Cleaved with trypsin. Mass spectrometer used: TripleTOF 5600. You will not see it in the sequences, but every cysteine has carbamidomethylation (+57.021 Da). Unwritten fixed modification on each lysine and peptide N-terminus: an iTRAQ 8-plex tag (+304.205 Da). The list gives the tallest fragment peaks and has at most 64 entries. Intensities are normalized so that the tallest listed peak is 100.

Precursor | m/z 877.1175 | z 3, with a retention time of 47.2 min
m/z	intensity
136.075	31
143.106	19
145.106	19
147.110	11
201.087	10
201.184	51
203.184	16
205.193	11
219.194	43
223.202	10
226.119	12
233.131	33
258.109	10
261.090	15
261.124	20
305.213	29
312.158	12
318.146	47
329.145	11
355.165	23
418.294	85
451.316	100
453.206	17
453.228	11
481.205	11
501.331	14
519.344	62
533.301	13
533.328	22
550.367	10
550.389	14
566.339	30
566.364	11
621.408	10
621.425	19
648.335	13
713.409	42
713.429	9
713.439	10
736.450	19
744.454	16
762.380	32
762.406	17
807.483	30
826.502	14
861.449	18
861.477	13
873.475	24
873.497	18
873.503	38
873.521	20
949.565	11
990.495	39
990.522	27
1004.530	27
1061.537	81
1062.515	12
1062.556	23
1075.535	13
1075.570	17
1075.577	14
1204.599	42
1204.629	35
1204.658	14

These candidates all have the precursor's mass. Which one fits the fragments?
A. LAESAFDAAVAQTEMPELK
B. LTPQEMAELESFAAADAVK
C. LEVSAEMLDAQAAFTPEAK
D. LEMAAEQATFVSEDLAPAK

Option B: LTPQEMAELESFAAADAVK.

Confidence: 99%
Peaks accounted for: 258.11 -> internal AAD, 305.21 -> whole tag, 329.15 -> internal AAAD, 355.17 -> internal PQE, 418.29 -> b1, 451.32 -> y1, 501.33 -> b2-H2O, 519.34 -> b2, 550.39 -> y2, 621.43 -> y3, 648.34 -> y10-NH3^2, 713.41 -> y11^2, 736.45 -> y4, 744.45 -> b4, 807.48 -> y5, 861.48 -> y6-NH3, 873.50 -> b5, 949.57 -> y7, 1004.53 -> b6, 1075.58 -> b7, 1204.63 -> b8